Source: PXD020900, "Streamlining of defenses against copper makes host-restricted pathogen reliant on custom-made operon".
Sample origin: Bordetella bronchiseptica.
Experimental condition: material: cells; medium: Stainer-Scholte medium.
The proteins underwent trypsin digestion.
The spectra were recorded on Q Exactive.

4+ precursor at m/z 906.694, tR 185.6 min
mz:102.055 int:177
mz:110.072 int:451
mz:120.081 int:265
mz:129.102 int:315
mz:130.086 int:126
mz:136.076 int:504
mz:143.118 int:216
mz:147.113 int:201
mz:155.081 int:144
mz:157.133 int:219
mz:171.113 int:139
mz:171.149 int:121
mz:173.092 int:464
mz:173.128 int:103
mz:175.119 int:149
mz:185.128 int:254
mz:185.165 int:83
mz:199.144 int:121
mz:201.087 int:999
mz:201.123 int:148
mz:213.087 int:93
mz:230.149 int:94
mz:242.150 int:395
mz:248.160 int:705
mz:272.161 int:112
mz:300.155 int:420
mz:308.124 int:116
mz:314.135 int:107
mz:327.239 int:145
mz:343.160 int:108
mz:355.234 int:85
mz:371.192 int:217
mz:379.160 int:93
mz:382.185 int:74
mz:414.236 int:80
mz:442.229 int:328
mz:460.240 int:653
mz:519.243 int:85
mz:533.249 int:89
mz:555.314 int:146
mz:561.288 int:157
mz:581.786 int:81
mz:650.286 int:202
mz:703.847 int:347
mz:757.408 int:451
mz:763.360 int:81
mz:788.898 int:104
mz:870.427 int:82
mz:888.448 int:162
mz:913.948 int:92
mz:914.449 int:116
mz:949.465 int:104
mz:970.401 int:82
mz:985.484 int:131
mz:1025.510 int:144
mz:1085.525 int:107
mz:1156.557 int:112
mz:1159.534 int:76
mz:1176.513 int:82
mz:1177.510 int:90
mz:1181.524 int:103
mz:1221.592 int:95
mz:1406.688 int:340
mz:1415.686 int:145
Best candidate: AEVAAIVSNHNDYASLAASYGIPFHHMPVTPDTK (0.99)
Formula: C162H243N43O50S
Calculated monoisotopic mass: 3622.7515 Da
Intensity explained: 85%
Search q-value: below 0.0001
Protein: Formyltetrahydrofolate deformylase (purU_2, A0ABR4RAR7)
Position in protein: 115-148
Organism: Bordetella bronchiseptica
Order taken from the database: A1-E2, V7-D12, Y13-A17, G21-I22, P23-F24, P28-V29, P31-D32
Labelled peaks:
mz:102.055 int:177 imm E
mz:110.072 int:451 imm H
mz:120.081 int:265 imm F
mz:129.102 int:315 y1-H2O
mz:130.086 int:126 y1-NH3
mz:136.076 int:504 imm Y
mz:143.118 int:216 internal VA-CO
mz:147.113 int:201 y1
mz:155.081 int:144 ?
mz:157.133 int:219 internal AI-CO
mz:171.113 int:139 internal VA
mz:171.149 int:121 ?
mz:173.092 int:464 a2
mz:173.128 int:103 internal SL-CO
mz:175.119 int:149 ?
mz:185.128 int:254 internal AI
mz:185.165 int:83 ?
mz:199.144 int:121 ?
mz:201.087 int:999 b2
mz:201.123 int:148 internal SL
mz:213.087 int:93 internal PD
mz:230.149 int:94 y2-H2O
mz:242.150 int:395 internal VAA
mz:248.160 int:705 y2
mz:272.161 int:112 a3
mz:300.155 int:420 b3
mz:308.124 int:116 internal SYG
mz:314.135 int:107 internal TPD
mz:327.239 int:145 ?
mz:343.160 int:108 ?
mz:355.234 int:85 internal VAAI
mz:371.192 int:217 b4
mz:379.160 int:93 internal ASYG
mz:382.185 int:74 internal PFH
mz:414.236 int:80 a5
mz:442.229 int:328 b5
mz:460.240 int:653 y4
mz:519.243 int:85 internal PFHH
mz:533.249 int:89 ?
mz:555.314 int:146 b6
mz:561.288 int:157 y5
mz:581.786 int:81 y10^2
mz:650.286 int:202 internal PFHHM
mz:703.847 int:347 y12^2
mz:757.408 int:451 y7
mz:763.360 int:81 ?
mz:788.898 int:104 y14^2
mz:870.427 int:82 y15^2
mz:888.448 int:162 y8
mz:913.948 int:92 y16^2
mz:914.449 int:116 y16^2+i
mz:949.465 int:104 y17^2
mz:970.401 int:82 ?
mz:985.484 int:131 ?
mz:1025.510 int:144 y9
mz:1085.525 int:107 ?
mz:1156.557 int:112 ?
mz:1159.534 int:76 ?
mz:1176.513 int:82 ?
mz:1177.510 int:90 ?
mz:1181.524 int:103 ?
mz:1221.592 int:95 b12
mz:1406.688 int:340 y12
mz:1415.686 int:145 ?